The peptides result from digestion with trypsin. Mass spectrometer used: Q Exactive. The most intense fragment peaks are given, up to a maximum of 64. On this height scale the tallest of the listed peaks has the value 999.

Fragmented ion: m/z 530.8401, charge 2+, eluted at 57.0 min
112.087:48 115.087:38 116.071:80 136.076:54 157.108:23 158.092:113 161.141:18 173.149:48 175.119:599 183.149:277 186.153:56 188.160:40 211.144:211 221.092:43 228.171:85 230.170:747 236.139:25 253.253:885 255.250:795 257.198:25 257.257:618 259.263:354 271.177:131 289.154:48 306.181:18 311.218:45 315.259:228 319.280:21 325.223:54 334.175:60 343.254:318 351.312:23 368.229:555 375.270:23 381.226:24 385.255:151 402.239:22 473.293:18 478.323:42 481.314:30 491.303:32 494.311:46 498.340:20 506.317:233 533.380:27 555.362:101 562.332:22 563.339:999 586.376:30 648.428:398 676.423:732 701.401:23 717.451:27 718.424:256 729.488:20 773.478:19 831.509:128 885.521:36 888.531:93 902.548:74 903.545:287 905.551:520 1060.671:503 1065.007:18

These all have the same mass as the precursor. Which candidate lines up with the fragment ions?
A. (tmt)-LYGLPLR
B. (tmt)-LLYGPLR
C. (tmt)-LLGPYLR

A, (tmt)-LYGLPLR. Matching the b and y ions to the spectrum gives 10 for A, 6 for B and 4 for C.

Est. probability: 0.99
Matched peaks: {"563.339": "b3", "230.170": "cleaved tag", "676.423": "b4", "175.119": "y1", "368.229": "y3-NH3", "1060.671": "precursor", "648.428": "a4", "343.254": "b1", "718.424": "y6", "506.317": "b2", "315.259": "a1", "385.255": "y3", "271.177": "y2-NH3", "158.092": "y1-NH3", "555.362": "y5", "334.175": "int(YGL)", "136.076": "imm(Y)", "112.087": "imm(R-NH3)", "478.323": "a2", "481.314": "y4-NH3", "701.401": "y6-NH3", "157.108": "y1-H2O", "498.340": "y4", "773.478": "b5"}